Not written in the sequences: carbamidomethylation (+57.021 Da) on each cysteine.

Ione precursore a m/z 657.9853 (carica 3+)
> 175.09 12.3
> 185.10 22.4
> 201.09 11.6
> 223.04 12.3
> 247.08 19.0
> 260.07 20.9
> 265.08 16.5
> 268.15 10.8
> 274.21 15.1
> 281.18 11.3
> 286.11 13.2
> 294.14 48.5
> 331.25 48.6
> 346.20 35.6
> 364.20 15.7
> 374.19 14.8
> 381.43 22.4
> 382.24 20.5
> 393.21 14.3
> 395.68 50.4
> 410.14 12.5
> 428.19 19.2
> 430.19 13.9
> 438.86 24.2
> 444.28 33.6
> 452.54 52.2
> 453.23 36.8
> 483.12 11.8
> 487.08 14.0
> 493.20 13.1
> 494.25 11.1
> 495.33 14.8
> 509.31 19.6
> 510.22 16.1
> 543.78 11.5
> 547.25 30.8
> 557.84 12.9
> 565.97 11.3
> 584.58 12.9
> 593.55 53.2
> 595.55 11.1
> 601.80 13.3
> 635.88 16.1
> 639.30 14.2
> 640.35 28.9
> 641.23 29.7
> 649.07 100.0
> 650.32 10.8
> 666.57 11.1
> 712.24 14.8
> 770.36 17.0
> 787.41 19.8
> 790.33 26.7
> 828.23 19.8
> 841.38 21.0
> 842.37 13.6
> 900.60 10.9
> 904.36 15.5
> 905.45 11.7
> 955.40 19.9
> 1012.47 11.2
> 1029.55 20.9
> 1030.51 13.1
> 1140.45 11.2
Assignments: 268.15 y2 +LK(+8.01), 382.24 y3 +N, 641.23 y5 +MQ, 770.36 y6 +E, 841.38 y7 +A, 955.40 y8 +N, 281.18 b2 +NR(+10.01), 410.14 b3 +E, 547.25 b4 +H, 274.21 b4^2, 331.25 b5^2 +N, 790.33 b6 +E, 395.68 b6^2, 904.36 b7 +N, 452.54 b7^2, 509.31 b8^2 +L, 601.80 b10^2 +NA, 666.57 b11^2 +E, 364.20 y3-H2O, 842.37 y7 M+1
Peptide call: NR(+10.01)EHNENLNAEMQNLK(+8.01) [very high]
Elemental formula: C66[13C]12H128N22[15N]6O29S; Mass error: -0.3 ppm; Matched intensity: 34%; Neutral mass: 1970.934 Da

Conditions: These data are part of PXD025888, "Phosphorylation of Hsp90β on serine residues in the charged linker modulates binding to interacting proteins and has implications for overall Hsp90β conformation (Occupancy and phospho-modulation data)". The specimen is from Homo sapiens. For these measurements the instrument was Orbitrap Fusion. MS2 resolution: low (0.5 m/z tolerance).